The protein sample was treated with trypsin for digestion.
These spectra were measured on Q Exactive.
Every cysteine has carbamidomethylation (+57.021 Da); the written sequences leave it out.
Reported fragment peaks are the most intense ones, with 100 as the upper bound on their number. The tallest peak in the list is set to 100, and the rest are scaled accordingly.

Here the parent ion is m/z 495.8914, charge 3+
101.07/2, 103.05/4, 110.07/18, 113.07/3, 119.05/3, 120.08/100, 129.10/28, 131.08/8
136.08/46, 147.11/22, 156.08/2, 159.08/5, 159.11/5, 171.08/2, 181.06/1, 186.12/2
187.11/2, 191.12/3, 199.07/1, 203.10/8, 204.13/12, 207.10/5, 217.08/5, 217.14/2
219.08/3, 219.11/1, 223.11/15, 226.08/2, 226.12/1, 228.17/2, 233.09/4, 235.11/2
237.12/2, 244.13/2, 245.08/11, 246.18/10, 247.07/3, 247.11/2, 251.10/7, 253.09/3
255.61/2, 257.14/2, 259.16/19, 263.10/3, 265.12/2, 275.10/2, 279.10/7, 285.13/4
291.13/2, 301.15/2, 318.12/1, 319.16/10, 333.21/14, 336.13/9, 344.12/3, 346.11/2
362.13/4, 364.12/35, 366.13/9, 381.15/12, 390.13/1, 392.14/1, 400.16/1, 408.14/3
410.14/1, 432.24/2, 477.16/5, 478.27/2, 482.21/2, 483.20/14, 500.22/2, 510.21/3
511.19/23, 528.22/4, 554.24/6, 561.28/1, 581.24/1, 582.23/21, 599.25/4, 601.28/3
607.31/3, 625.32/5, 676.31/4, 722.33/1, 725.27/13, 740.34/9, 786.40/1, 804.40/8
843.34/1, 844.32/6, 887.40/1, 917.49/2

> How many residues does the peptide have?
12 amino acid residues.

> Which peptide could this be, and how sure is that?
QDHFAFDEYSVK 0.99

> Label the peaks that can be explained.
- a1, 101.07
- immonium H, 110.07
- immonium F, 120.08
- y1-H2O, 129.10
- immonium Y, 136.08
- y1, 147.11
- internal SV-CO, 159.11
- internal SV, 187.11
- internal FA-CO, 191.12
- internal DE-CO, 217.08
- internal FA, 219.11
- internal YS-CO, 223.11
- b2-H2O, 226.08
- y2-H2O, 228.17
- internal YS-H2O, 233.09
- internal FD-CO, 235.11
- internal DE, 245.08
- y2, 246.18
- internal YS, 251.10
- internal DH, 253.09
- b4-H2O 2+, 255.61
- internal HF-CO, 257.14
- internal FD, 263.10
- internal HF, 285.13
- b5-H2O 2+, 291.13
- y3, 333.21
- b3-NH3, 364.12
- b3, 381.15
- internal FDE, 392.14
- internal DHF, 400.16
- internal DEY, 408.14
- y4-H2O, 478.27
- a4, 500.22
- b4-H2O, 510.21
- b4-NH3, 511.19
- b4, 528.22
- b5-H2O, 581.24
- b5-NH3, 582.23
- b5, 599.25
- y5-H2O, 607.31
- y5, 625.32
- y6-H2O, 722.33
- y6, 740.34
- b7-H2O, 843.34
- b7-NH3, 844.32

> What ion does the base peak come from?
m/z 120.08 is immonium F: the immonium ion of phenylalanine.

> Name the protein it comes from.
Probable ATP-binding protein YbiT (SAMN04487775_104160, A0A1I3KAK8, Treponema bryantii), residues 71 to 82; the same sequence is also encoded elsewhere (other genes: 2).

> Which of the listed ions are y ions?
y1, y2, y3, y5 and y6.

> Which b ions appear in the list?
b3, b4 and b5.